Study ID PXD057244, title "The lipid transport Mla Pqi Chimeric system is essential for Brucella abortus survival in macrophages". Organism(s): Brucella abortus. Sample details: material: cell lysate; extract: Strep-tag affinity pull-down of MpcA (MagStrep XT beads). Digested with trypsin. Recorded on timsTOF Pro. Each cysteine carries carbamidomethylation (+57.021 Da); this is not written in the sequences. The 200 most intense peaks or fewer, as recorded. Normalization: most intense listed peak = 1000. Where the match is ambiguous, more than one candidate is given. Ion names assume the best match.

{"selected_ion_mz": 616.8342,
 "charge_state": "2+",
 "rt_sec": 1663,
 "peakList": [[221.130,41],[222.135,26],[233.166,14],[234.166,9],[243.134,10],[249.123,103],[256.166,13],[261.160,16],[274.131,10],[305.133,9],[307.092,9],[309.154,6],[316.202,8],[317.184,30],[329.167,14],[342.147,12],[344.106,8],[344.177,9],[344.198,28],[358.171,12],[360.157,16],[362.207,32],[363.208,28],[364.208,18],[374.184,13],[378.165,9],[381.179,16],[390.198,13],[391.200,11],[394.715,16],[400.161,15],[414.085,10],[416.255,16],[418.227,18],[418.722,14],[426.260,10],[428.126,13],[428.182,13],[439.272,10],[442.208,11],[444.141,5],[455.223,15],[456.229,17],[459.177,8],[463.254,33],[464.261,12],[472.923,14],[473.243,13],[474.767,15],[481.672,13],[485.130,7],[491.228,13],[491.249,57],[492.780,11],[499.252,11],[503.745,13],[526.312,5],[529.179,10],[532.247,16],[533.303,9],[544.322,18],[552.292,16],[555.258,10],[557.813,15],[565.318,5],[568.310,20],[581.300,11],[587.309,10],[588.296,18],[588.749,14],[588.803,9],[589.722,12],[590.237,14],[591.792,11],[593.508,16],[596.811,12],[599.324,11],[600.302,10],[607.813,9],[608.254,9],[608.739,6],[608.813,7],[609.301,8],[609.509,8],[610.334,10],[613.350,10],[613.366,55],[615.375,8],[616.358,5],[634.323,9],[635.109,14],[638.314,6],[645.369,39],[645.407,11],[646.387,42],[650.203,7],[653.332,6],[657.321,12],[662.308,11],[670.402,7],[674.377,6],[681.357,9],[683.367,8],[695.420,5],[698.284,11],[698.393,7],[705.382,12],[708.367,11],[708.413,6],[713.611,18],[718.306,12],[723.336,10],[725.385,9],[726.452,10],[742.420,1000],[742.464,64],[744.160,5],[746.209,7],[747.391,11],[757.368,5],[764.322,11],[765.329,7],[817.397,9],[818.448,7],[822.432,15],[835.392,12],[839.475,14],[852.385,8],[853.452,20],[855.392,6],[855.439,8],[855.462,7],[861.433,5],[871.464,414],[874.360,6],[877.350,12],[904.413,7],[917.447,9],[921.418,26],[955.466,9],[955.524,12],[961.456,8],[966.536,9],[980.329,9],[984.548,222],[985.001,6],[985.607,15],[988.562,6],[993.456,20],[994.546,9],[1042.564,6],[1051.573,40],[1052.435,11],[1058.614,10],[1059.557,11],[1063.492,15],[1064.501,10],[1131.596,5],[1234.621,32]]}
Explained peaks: 544.322: y4 | 645.369: y5 +T | 742.420: y6 +P | 871.464: y7 +E | 984.548: y8 +I | 492.780: y8^2 | 249.123: b2 +TF | 362.207: b3 +I | 491.249: b4 +E | 526.312: y4-18 | 853.452: y7-18 | 966.536: y8-18 | 344.198: b3-18 | 473.243: b4-18 | 221.130: a2 | 463.254: a4 | 233.166: int(FI-28) | 243.134: int(IE) | 261.160: int(FI) | 358.171: int(TQQ) | 455.223: int(PTQQ) | 568.310: int(PTQQI) | 464.261: a4 isotope
Sequence: TFIEPTQQIR
Assignment confidence: firm, 99%
Next best: none
Calculated mass: 1231.6561 Da
Precursor error: -1.8 ppm
Matched intensity: 56%
Cleavages seen: 5 of 9
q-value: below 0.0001
Protein: Amidophosphoribosyltransferase (purF, Q57ES1)
Species: Brucella abortus
Order not shown by the fragments: T1-F2, Q7-R10